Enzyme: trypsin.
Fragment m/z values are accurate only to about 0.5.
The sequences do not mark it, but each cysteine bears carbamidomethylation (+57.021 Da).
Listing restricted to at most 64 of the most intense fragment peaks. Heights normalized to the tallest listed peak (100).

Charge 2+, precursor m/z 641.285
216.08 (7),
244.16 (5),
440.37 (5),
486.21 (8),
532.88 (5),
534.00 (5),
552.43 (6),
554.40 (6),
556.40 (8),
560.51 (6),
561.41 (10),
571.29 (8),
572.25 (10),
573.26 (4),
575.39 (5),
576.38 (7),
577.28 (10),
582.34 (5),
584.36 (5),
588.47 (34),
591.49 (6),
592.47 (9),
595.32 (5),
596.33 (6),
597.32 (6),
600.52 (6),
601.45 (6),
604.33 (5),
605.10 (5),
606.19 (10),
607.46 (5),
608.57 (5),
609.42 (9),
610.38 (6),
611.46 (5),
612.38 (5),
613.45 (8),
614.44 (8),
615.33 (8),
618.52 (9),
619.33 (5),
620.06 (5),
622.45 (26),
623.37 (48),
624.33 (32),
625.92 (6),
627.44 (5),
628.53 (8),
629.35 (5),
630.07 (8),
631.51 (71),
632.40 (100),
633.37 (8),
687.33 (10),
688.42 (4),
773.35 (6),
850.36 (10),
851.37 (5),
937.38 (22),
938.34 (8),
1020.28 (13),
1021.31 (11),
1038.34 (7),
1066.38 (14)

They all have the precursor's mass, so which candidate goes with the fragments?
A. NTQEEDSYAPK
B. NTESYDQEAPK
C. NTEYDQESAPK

Pick B, NTESYDQEAPK.

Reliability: firm, 99%
Matched peaks: 632.40 [precursor-H2O(2+)] | 937.38 [y8] | 1066.38 [y9] | 1020.28 [b9-H2O] | 572.25 [y5] | 687.33 [y6] | 850.36 [y7] | 577.28 [b5-H2O] | 938.34 [y8 iso1] | 1038.34 [b9] | 216.08 [b2] | 595.32 [b5] | 244.16 [y2] | 851.37 [y7 iso1] | 584.36 [y10(2+)] | 573.26 [y5 iso1] | 688.42 [y6 iso1]